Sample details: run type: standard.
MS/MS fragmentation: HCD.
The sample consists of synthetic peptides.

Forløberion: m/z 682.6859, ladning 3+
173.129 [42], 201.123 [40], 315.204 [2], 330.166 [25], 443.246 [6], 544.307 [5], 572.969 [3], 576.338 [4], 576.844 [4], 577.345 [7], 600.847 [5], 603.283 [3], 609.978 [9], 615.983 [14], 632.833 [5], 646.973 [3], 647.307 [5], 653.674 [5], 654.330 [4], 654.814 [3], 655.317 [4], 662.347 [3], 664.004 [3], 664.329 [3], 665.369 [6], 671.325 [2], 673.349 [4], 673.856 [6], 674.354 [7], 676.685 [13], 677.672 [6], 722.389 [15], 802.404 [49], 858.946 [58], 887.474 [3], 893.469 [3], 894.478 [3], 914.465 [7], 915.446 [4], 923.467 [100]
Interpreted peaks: 315.204 y3; 887.474 y8; 544.307 y10(2+); 600.847 y11(2+); 665.369 y12(2+); 722.389 y13(2+); 802.404 y14(2+); 858.946 y15(2+); 572.969 y15(3+); 923.467 y16(2+); 615.983 y16(3+); 653.674 y17(3+); 201.123 b2; 330.166 b3; 443.246 b4; 603.283 b5; 914.465 y16-18(2+); 173.129 a2; 676.685 precursor-18(3+)
Possible identities:
1. SLELC(+57.02)NEISLSEIKDAPK (99%)
Modifications: carbamidomethylation on C5 | Chemical formula: C87H148N22O32S | Calculated mass: 2045.0351 Da | Precursor error: +0.4 ppm | Share of listed intensity explained: 81% | Cleavages seen: 10 of 17